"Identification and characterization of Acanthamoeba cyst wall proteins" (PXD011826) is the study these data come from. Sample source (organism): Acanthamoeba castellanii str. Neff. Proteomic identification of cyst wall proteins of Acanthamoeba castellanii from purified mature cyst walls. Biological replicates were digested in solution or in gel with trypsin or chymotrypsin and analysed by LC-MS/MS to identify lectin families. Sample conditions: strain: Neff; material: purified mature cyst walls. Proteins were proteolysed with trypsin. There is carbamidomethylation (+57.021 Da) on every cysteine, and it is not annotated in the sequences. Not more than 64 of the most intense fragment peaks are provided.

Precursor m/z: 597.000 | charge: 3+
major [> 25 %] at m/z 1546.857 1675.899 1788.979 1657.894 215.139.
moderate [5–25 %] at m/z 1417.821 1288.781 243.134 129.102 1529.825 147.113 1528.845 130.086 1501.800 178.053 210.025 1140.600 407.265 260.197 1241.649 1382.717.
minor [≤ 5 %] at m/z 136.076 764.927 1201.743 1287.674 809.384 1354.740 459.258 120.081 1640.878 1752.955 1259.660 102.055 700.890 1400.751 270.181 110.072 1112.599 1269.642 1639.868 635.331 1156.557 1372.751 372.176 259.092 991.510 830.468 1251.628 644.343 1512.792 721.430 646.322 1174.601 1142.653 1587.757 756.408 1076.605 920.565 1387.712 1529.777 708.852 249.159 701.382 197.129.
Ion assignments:
1546.857	y13+
1675.899	y14+
1788.979	precursor+
1657.894	y14-H2O+
215.139	a2+
1417.821	y12+
1288.781	y11+
243.134	b2+
129.102	y1-H2O+
1529.825	y13-NH3+
147.113	y1+
1528.845	y13-H2O+
130.086	y1-NH3+
407.265	y3+
260.197	y2+
1241.649	a11+
1382.717	b12+
764.927	y13-H2O++
1201.743	y10+
1354.740	a12+
120.081	imm(F)
102.055	imm(E)
1269.642	b11+
635.331	b11++
372.176	b3+
259.092	EE internal
1251.628	b11-H2O+
Match: LEEESSKRPNVIFLK 0.99
Calculated mass: 1787.9781 Da
Matched intensity: 79%
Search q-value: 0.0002
Organism: Acanthamoeba castellanii
Order not fixed by the main ion series: S6-V11